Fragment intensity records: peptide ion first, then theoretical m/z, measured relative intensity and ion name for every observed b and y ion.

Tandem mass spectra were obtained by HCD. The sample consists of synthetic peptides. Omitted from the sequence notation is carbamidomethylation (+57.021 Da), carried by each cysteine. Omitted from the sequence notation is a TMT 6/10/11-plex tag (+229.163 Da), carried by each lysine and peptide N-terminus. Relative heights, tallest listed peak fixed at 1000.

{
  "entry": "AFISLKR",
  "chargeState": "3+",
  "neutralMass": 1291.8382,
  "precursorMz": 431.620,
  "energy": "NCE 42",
  "peaks": [[175.119, 840, "y1"], [266.692, 40, "y2++"], [301.207, 730, "b1"], [323.234, 40, "y3++"], [366.750, 50, "y4++"], [423.292, 40, "y5++"], [448.276, 1000, "b2"], [496.826, 140, "y6++"], [561.360, 390, "b3"], [648.392, 280, "b4"], [732.493, 70, "y4"], [761.476, 60, "b5"], [845.577, 40, "y5"]]
}

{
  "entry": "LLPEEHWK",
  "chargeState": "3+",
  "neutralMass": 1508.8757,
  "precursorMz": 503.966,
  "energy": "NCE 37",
  "peaks": [[343.254, 290, "b1"], [350.211, 240, "y3++"], [376.276, 590, "y1"], [414.732, 40, "y4++"], [456.338, 680, "b2"], [474.771, 130, "b6++"], [527.780, 100, "y6++"], [553.391, 20, "b3"], [562.355, 1000, "y2"], [584.322, 30, "y7++"], [682.434, 360, "b4"], [699.414, 100, "y3"], [811.476, 510, "b5"], [828.457, 30, "y4"], [948.535, 40, "b6"], [957.499, 20, "y5"], [1054.552, 30, "y6"]]
}

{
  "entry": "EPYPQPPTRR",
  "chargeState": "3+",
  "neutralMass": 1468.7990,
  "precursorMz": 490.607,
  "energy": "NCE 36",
  "peaks": [[175.119, 230, "y1"], [265.164, 30, "y4++"], [313.690, 270, "y5++"], [331.220, 90, "y2"], [359.213, 380, "b1"], [426.246, 140, "y7++"], [432.268, 10, "y3"], [456.266, 290, "b2"], [507.778, 20, "y8++"], [529.320, 130, "y4"], [556.304, 180, "y9++"], [619.329, 1000, "b3"], [626.373, 340, "y5"], [648.351, 40, "b9++"], [754.432, 20, "y6"], [844.440, 110, "b5"], [851.485, 50, "y7"]]
}

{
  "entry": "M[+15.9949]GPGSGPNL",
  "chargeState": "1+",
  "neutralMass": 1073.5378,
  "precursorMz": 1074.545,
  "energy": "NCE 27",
  "peaks": [[343.198, 90, "y3"], [377.206, 400, "b1"], [400.219, 50, "y4"], [434.227, 260, "b2"], [487.251, 20, "y5"], [531.280, 40, "b3"], [588.301, 180, "b4"], [641.325, 510, "y7"], [675.333, 610, "b5"], [698.347, 1000, "y8"], [732.355, 600, "b6"], [829.408, 20, "b7"], [943.451, 330, "b8"]]
}

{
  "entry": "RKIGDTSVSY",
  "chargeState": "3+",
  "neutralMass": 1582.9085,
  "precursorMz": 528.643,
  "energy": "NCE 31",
  "peaks": [[182.081, 560, "y1"], [269.113, 540, "y2"], [428.810, 10, "b3++"], [514.834, 500, "b5++"], [565.358, 80, "b6++"], [608.874, 1000, "b7++"], [658.409, 660, "b8++"], [701.925, 410, "b9++"], [1216.741, 10, "b7"]]
}

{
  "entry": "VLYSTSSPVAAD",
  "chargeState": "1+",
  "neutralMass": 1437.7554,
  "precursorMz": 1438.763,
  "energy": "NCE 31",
  "peaks": [[276.119, 30, "y3"], [329.239, 510, "b1"], [442.323, 650, "b2"], [472.240, 220, "y5"], [559.272, 40, "y6"], [605.386, 660, "b3"], [692.418, 500, "b4"], [793.466, 460, "b5"], [880.498, 680, "b6"], [967.530, 1000, "b7"], [1163.651, 520, "b9"], [1234.688, 390, "b10"], [1305.725, 240, "b11"]]
}

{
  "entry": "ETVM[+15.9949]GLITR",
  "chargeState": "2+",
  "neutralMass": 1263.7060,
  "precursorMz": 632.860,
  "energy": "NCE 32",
  "peaks": [[175.119, 1000, "y1"], [276.167, 113, "y2"], [359.213, 604, "b1"], [389.251, 76, "y3"], [460.260, 283, "b2"], [706.364, 208, "b4"], [763.386, 585, "b5"], [805.460, 57, "y7"], [876.470, 585, "b6"], [906.508, 264, "y8"], [989.554, 283, "b7"], [1090.602, 208, "b8"]]
}

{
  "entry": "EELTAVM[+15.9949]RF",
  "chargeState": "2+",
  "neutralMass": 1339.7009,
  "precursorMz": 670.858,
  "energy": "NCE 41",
  "peaks": [[166.086, 40, "y1"], [322.187, 150, "y2"], [359.213, 300, "b1"], [488.255, 530, "b2"], [601.339, 370, "b3"], [702.387, 660, "b4"], [773.424, 1000, "b5"], [872.493, 390, "b6"]]
}

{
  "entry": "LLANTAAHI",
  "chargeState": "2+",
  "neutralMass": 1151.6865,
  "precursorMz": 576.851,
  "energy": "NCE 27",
  "peaks": [[269.161, 600, "y2"], [340.198, 130, "y3"], [343.254, 40, "b1"], [411.235, 20, "y4"], [456.338, 30, "b2"], [511.303, 1000, "b8++"], [512.283, 20, "y5"], [527.375, 30, "b3"], [641.418, 40, "b4"], [697.363, 10, "y7"], [742.466, 60, "b5"], [810.447, 30, "y8"], [813.503, 180, "b6"], [884.540, 730, "b7"]]
}

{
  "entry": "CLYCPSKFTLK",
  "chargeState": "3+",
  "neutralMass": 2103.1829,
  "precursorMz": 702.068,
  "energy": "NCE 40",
  "peaks": [[376.276, 1000, "y1"], [390.201, 900, "b1"], [489.360, 460, "y2"], [503.285, 550, "b2"], [590.407, 570, "y3"], [639.913, 520, "y7++"], [666.348, 540, "b3"], [684.364, 290, "b7++"], [719.928, 250, "y8++"], [737.476, 590, "y4"], [757.899, 150, "b8++"], [801.460, 170, "y9++"], [808.422, 150, "b9++"], [826.379, 450, "b4"], [858.002, 90, "y10++"], [864.965, 100, "b10++"], [1010.464, 120, "b6"], [1094.734, 60, "y5"], [1181.766, 70, "y6"], [1278.819, 240, "y7"], [1438.849, 50, "y8"]]
}

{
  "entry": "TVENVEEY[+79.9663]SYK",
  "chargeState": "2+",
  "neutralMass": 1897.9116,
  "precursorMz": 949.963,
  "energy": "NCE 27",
  "peaks": [[331.218, 140, "b1"], [376.276, 250, "y1"], [430.286, 190, "b2"], [539.339, 60, "y2"], [559.329, 230, "b3"], [626.371, 80, "y3"], [673.372, 120, "b4"], [772.440, 200, "b5"], [869.401, 110, "y4"], [901.483, 1000, "b6"], [998.443, 90, "y5"], [1030.525, 100, "b7"], [1127.486, 60, "y6"], [1226.554, 60, "y7"], [1273.555, 30, "b8"], [1340.597, 110, "y8"], [1469.640, 40, "y9"], [1523.650, 50, "b10"], [1568.708, 40, "y10"]]
}